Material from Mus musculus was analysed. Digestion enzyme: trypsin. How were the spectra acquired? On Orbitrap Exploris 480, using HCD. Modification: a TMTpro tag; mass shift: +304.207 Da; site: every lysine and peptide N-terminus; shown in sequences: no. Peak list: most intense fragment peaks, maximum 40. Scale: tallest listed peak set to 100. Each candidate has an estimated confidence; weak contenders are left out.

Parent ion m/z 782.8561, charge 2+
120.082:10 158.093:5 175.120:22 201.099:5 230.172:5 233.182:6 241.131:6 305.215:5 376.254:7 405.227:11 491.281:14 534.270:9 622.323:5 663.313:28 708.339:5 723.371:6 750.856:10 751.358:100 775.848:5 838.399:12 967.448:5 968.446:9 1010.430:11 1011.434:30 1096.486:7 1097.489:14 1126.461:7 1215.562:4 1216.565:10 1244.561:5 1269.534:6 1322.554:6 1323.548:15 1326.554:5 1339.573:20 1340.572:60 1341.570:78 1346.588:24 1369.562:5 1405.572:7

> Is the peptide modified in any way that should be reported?
Yes, the following: oxidation on M9.

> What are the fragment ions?
175.120  y1
376.254  b1
491.281  b2
622.323  b3
723.371  b4
838.399  b5
967.448  b6
1096.486  b7
158.093  y1-NH3
405.227  y3-CH4SO
534.270  y4-CH4SO
663.313  y5-CH4SO
1010.430  y8-CH4SO
750.856  precursor-CH4SO^2
120.082  imm F
305.215  whole tag

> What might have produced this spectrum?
{"ADMTDEEFM(+15.99)R": "99%"}

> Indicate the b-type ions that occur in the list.
b1, b2, b3, b4, b5, b6 and b7.

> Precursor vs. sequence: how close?
The mass error is +6.8 ppm, as the calculated m/z is 782.8508.

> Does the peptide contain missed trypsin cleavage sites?
None were missed.

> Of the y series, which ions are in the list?
y1.